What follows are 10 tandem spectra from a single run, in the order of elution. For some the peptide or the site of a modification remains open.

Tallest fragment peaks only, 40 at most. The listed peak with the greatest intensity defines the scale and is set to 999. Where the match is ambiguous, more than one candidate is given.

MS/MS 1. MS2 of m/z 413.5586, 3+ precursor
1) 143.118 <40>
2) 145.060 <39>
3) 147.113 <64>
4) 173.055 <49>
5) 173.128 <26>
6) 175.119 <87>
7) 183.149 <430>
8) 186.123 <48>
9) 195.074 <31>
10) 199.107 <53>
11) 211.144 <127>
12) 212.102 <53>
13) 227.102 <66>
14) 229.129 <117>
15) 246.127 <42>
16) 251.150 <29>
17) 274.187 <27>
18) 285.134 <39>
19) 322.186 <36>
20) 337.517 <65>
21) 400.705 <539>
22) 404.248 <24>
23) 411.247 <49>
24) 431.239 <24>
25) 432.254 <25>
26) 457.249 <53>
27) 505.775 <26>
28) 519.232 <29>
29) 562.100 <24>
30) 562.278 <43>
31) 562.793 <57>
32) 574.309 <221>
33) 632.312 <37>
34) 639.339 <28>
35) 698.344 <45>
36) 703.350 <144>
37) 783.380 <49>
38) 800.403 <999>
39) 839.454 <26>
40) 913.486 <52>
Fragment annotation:
175.119 → y1
183.149 → PL-CO internal
199.107 → PE-CO internal
211.144 → PL internal
212.102 → b2-NH3
227.102 → PE internal
229.129 → b2
274.187 → y2
337.517 → y8 3+
400.705 → y6 2+
411.247 → y3
457.249 → y7 2+
505.775 → y8 2+
574.309 → y4
703.350 → y5
783.380 → y6-NH3
800.403 → y6
913.486 → y7
Peptide candidates:
- [Carbamyl]-GKPLPEYHVR (0.99)
Precursor error: -2.2 ppm | Matched intensity: 80% | Residues whose order the peaks leave open: G1-K2

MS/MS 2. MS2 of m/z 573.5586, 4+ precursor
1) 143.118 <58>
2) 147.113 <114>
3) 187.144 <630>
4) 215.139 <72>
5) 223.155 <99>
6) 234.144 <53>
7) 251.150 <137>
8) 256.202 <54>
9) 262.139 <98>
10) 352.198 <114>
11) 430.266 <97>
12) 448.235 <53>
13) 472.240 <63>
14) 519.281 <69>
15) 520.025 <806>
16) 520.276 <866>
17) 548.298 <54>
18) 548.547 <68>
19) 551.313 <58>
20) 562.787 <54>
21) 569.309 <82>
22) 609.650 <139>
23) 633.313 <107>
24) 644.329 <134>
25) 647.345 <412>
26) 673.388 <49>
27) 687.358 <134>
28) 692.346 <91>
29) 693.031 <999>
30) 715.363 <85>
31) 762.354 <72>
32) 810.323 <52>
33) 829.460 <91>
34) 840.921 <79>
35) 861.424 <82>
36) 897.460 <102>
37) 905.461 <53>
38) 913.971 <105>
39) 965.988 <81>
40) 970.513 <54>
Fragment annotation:
147.113 → y1
187.144 → a2
215.139 → b2
223.155 → IH-CO internal
251.150 → IH internal
262.139 → y2
352.198 → b3
520.025 → y18 4+
520.276 → y18 4+ isotope
548.298 → y19 4+
548.547 → y19 4+ isotope
609.650 → y16 3+
647.345 → y17 3+
692.346 → y12 2+
693.031 → y18 3+
905.461 → y16-NH3 2+
913.971 → y16 2+
970.513 → y17 2+
Peptide candidates:
- TIHLSSIRPPRLEGENTQDK (0.90)
Precursor error: +1.0 ppm | Matched intensity: 74% | Residues whose order the peaks leave open: S5-R8, P9-Q18

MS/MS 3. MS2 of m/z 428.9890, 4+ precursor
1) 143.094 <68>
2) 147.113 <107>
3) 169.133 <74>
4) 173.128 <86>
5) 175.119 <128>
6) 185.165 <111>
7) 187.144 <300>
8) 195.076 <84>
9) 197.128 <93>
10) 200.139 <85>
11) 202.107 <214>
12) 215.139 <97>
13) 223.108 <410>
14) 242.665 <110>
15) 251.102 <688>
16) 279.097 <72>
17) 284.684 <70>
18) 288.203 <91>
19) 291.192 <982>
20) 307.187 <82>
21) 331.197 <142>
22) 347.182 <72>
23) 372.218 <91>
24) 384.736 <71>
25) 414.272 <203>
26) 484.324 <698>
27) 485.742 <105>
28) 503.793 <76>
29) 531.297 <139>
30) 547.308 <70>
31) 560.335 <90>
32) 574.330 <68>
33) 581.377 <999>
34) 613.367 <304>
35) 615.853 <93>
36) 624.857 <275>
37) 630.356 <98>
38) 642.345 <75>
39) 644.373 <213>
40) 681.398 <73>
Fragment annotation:
147.113 → y1
187.144 → TI-CO internal
197.128 → TI-H2O internal
215.139 → TI internal
223.108 → a2
251.102 → b2
503.793 → y8 2+
560.335 → y9 2+
615.853 → y10-H2O 2+
624.857 → y10 2+
681.398 → y11 2+
Peptide candidates:
- SYTIEINHRPLLEK (0.90)
Precursor error: +0.7 ppm | Matched intensity: 29% | Residues whose order the peaks leave open: S1-Y2, N7-E13

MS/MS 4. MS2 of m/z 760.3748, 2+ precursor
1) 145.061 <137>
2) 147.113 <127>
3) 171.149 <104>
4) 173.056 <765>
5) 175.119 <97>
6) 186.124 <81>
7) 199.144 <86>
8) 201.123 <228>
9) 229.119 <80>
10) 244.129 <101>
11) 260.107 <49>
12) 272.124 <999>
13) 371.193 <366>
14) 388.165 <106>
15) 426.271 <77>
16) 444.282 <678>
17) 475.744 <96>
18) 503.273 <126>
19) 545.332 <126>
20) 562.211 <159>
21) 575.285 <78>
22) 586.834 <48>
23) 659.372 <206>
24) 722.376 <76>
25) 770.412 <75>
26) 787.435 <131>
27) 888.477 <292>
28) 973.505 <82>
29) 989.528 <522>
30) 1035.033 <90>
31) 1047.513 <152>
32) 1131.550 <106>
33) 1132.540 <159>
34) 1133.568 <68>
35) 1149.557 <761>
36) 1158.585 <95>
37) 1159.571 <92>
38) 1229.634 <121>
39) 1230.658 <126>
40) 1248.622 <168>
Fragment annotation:
145.061 → a1
147.113 → y1
171.149 → VV-CO internal
173.056 → b1
199.144 → VV internal
201.123 → TV internal
244.129 → a2
260.107 → VC[Carbamidomethyl] internal
272.124 → b2
371.193 → b3
426.271 → y4-H2O
444.282 → y4
545.332 → y5
575.285 → y10 2+
659.372 → y6
770.412 → y7-NH3
787.435 → y7
888.477 → y8
989.528 → y9
1131.550 → y10-H2O
1132.540 → y10-NH3
1149.557 → y10
1248.622 → y11
Peptide candidates:
- [Carbamyl]-EVVC[Carbamidomethyl]TTQNTPTVK (0.99)
Precursor error: +0.2 ppm | Matched intensity: 79% | Residues whose order the peaks leave open: P10-V12

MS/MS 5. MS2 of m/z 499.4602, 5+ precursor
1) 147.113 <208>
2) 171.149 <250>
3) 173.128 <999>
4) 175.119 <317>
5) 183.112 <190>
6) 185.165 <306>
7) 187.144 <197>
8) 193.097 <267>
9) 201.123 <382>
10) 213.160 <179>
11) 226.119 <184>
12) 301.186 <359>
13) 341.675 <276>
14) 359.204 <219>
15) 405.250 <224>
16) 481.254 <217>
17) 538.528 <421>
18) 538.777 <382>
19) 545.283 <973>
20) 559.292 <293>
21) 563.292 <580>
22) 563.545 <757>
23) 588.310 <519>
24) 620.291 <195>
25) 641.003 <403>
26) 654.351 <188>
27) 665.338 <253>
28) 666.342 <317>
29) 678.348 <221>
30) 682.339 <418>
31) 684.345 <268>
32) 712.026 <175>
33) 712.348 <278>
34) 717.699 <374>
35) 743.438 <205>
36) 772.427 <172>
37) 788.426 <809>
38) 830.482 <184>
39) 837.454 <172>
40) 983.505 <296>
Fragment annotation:
175.119 → y1
226.119 → b2-H2O
341.675 → y5 2+
359.204 → y3
545.283 → y4
641.003 → y16 3+
682.339 → y5
717.699 → y18 3+
983.505 → y8
Peptide candidates:
- [Carbamyl]-TVVTEHALHQHTISTLHWSPR (0.90)
Precursor error: -1.1 ppm | Matched intensity: 25% | Residues whose order the peaks leave open: T1-V3, T4-E5, H6-I13, S14-L16, S19-P20

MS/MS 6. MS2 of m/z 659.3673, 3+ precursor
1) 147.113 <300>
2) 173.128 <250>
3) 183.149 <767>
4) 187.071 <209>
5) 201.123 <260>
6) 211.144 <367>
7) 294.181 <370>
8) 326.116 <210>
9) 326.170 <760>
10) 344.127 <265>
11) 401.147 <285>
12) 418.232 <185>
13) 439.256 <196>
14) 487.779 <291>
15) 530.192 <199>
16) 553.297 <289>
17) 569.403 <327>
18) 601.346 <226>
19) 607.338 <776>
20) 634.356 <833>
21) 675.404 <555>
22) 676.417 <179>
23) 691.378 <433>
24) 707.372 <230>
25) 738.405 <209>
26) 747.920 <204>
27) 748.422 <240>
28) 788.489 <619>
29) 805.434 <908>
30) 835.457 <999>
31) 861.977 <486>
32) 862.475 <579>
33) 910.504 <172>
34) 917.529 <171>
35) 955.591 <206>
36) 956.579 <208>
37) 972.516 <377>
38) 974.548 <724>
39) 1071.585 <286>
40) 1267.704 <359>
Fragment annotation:
147.113 → y1
183.149 → PL-CO internal
211.144 → PL internal
294.181 → y2
326.170 → PLD internal
418.232 → y7 2+
439.256 → PLDI internal
553.297 → PLDIN internal
601.346 → y5
607.338 → y16 3+
634.356 → y11 2+
691.378 → y12 2+
738.405 → y6
747.920 → y13 2+
748.422 → y13 2+ isotope
805.434 → y14 2+
835.457 → y7
861.977 → y15 2+
862.475 → y15 2+ isotope
910.504 → y16 2+
972.516 → y8
1071.585 → y9
1267.704 → y11
Peptide candidates:
- [Carbamyl]-LPLDINPVVHPHGHIFK (0.99)
Precursor error: +0.4 ppm | Matched intensity: 67% | Residues whose order the peaks leave open: P7-V8, G13-I15

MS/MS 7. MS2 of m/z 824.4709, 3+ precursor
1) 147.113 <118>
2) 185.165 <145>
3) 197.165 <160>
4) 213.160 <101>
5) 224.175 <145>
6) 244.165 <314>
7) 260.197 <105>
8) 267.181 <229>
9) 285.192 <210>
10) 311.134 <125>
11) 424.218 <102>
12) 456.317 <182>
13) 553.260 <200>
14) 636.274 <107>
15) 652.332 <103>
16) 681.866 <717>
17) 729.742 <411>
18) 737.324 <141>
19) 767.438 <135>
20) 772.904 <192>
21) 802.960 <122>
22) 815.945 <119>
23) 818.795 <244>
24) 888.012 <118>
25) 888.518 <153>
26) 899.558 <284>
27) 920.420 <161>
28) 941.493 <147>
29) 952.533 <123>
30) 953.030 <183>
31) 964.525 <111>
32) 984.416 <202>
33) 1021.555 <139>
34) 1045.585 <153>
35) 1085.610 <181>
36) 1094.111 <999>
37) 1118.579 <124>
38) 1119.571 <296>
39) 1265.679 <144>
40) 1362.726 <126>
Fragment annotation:
147.113 → y1
260.197 → y2
267.181 → b2-H2O
285.192 → b2
456.317 → y4
729.742 → y21 3+
767.438 → y22 3+
802.960 → y15 2+
818.795 → precursor-NH3 3+
888.012 → y17 2+
888.518 → y17 2+ isotope
952.533 → y18 2+
953.030 → y18 2+ isotope
1045.585 → y20 2+
1094.111 → y21 2+
Peptide candidates:
- [Carbamyl]-KLPSVEGLHAIVVSDRDGVPVIK (0.90)
Precursor error: +0.0 ppm | Matched intensity: 43% | Residues whose order the peaks leave open: S4-V5, G7-L8, H9-V19, P20-V21

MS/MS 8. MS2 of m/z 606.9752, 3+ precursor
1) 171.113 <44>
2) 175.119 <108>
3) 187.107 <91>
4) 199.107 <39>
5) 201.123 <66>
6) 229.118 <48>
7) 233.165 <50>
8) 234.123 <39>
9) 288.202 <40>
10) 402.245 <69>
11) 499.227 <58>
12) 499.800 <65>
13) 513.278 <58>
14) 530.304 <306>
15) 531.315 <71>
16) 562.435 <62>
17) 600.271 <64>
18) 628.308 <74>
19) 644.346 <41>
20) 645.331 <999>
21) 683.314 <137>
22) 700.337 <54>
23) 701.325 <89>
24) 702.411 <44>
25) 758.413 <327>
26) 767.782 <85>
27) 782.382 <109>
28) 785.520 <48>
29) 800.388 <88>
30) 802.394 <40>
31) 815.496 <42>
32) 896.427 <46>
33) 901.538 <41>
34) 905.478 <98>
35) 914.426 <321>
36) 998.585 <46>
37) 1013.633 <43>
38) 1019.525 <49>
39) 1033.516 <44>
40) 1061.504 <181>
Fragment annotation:
175.119 → y1
187.107 → a2
201.123 → TV internal
229.118 → IN[Deamidated] internal
288.202 → y2
402.245 → y3
499.227 → b4
513.278 → y4-NH3
530.304 → y4
600.271 → b5
628.308 → y5-NH3
645.331 → y5
683.314 → b6-H2O
700.337 → b12-H2O 2+
701.325 → b6
758.413 → y6
782.382 → b7-H2O
800.388 → b7
896.427 → b8-H2O
905.478 → y7
914.426 → b8
1019.525 → y8
1061.504 → b9
Peptide candidates:
- DVFHTTVNFIN[Deamidated]QNLR (0.98)
Precursor error: -1.3 ppm | Matched intensity: 80% | Residues whose order the peaks leave open: D1-H4

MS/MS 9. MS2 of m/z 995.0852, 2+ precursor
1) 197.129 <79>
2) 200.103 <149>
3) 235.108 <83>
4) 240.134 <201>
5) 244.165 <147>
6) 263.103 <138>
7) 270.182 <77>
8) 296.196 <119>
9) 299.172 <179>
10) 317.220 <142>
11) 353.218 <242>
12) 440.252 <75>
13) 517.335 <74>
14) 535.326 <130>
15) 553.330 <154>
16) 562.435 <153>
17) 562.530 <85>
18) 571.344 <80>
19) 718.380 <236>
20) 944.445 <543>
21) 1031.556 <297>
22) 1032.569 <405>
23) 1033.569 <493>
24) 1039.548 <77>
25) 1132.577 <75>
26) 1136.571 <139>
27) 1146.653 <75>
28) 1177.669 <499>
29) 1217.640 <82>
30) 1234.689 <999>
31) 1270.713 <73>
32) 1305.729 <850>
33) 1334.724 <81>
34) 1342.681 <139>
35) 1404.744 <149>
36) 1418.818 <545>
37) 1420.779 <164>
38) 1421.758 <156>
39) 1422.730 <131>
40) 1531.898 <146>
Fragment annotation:
197.129 → PV internal
270.182 → b3
296.196 → PVV internal
353.218 → GPVV internal
440.252 → b5-H2O
571.344 → b6
1177.669 → y10
1234.689 → y11
1305.729 → y12
1418.818 → y13
1531.898 → y14
Peptide candidates:
- GVLSTLIAGPVVEISHQLR (0.90)
Precursor error: +7.0 ppm | Matched intensity: 43% | Residues whose order the peaks leave open: G1-L3, S4-T5, P10-R19

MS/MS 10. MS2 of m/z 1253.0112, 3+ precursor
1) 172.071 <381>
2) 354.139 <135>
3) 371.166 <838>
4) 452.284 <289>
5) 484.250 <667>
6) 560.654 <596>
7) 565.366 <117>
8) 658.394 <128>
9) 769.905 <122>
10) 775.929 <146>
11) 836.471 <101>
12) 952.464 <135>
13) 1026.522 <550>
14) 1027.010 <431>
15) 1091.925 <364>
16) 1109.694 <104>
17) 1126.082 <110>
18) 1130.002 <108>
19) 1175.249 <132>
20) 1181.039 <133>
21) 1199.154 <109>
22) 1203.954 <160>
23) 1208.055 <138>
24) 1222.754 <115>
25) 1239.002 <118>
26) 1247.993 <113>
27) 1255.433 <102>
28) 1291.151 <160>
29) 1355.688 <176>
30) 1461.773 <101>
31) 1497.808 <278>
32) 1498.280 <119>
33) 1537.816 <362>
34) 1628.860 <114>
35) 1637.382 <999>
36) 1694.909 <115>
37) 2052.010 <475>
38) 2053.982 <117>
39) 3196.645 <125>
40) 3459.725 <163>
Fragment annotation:
172.071 → b1
354.139 → b3-NH3
371.166 → b3
452.284 → QIPL internal
484.250 → b4
565.366 → PLAAVI internal
836.471 → b8
952.464 → y9
1026.522 → y19 2+
1291.151 → y24 2+
1537.816 → y14
1628.860 → y31-NH3 2+
1637.382 → y31 2+
2052.010 → y19
Peptide candidates:
- [Carbamyl]-QAQIPLAAVIKPFATIPSNESPLYLVNHGESGPVR (0.60)

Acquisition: Species sampled: Homo sapiens. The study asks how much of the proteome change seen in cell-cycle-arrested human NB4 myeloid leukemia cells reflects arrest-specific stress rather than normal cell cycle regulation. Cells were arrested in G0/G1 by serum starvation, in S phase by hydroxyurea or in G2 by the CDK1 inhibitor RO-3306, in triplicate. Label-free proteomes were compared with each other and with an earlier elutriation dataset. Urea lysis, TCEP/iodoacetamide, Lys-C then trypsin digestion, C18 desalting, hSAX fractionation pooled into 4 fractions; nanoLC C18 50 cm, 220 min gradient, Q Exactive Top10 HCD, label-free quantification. Conditions of this sample: strain: NB4; material: cells; medium: RPMI-1640; method: label-free nanoLC-MS/MS, Q Exactive, Top10 HCD. Proteins were digested with trypsin. Precursor fragmentation: HCD.